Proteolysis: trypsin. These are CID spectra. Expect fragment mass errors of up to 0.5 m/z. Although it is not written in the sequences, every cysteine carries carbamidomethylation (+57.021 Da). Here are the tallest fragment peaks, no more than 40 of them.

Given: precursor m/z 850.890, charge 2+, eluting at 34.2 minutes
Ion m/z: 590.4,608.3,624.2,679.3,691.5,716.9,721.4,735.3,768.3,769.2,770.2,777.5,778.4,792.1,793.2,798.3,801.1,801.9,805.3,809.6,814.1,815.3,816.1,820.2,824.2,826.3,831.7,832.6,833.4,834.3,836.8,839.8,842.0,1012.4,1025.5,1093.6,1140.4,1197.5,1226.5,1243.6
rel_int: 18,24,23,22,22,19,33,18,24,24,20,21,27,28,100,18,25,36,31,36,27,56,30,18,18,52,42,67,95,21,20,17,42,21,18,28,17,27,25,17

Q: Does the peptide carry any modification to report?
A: No.

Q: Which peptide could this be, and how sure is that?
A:
1. VCMLGDAQHVDQAEK (confidence 99%)

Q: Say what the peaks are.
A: 590.4 y5 | 721.4 y13++ | 826.3 y7 | 842.0 p-H2O++ | 1012.4 b9 | 1025.5 y9 | 1093.6 b10-H2O | 1140.4 y10 | 1197.5 y11 | 1226.5 b11